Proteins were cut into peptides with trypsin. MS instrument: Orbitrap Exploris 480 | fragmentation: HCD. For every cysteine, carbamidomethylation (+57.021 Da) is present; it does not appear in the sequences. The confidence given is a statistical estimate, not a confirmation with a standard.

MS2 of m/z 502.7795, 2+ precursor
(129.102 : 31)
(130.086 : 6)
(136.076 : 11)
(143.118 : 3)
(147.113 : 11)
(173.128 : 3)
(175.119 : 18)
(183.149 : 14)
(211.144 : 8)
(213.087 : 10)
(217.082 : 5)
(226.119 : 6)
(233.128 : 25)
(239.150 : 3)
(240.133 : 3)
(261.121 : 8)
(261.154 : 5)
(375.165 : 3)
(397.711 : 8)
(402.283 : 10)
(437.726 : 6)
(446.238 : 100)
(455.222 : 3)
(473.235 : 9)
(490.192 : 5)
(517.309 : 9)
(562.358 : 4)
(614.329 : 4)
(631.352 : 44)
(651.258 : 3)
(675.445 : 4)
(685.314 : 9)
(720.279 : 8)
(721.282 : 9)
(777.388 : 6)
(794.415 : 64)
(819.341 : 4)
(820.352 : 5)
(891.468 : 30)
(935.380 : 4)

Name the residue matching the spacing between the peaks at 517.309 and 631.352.
Measured gap 114.043 versus residue mass 114.043: a match to asparagine (N).

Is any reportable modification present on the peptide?
No modification to report.

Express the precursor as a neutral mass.
1003.544 Da, calculated as (m/z − 1.00728) × 2.

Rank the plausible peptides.
LPYNDVKR (prob. 0.99)

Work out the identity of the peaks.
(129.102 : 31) [unknown]
(130.086 : 6) [unknown]
(136.076 : 11) [imm(Y)]
(143.118 : 3) [unknown]
(147.113 : 11) [unknown]
(173.128 : 3) [unknown]
(175.119 : 18) [y1]
(183.149 : 14) [a2]
(211.144 : 8) [b2]
(213.087 : 10) [unknown]
(217.082 : 5) [unknown]
(226.119 : 6) [unknown]
(233.128 : 25) [internal PY-CO]
(239.150 : 3) [unknown]
(240.133 : 3) [unknown]
(261.121 : 8) [internal PY]
(261.154 : 5) [unknown]
(375.165 : 3) [internal PYN]
(397.711 : 8) [y6²⁺]
(402.283 : 10) [y3]
(437.726 : 6) [y7-NH3²⁺]
(446.238 : 100) [y7²⁺]
(455.222 : 3) [unknown]
(473.235 : 9) [unknown]
(490.192 : 5) [internal PYND]
(517.309 : 9) [y4]
(562.358 : 4) [unknown]
(614.329 : 4) [y5-NH3]
(631.352 : 44) [y5]
(651.258 : 3) [unknown]
(675.445 : 4) [unknown]
(685.314 : 9) [b6-NH3]
(720.279 : 8) [unknown]
(721.282 : 9) [unknown]
(777.388 : 6) [y6-NH3]
(794.415 : 64) [y6]
(819.341 : 4) [unknown]
(820.352 : 5) [unknown]
(891.468 : 30) [y7]
(935.380 : 4) [unknown]

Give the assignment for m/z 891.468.
Peak m/z 891.468 -> y7: the last 7 residues (PYNDVKR), charge 1+.

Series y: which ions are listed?
y1, y3, y4, y5, y6 and y7.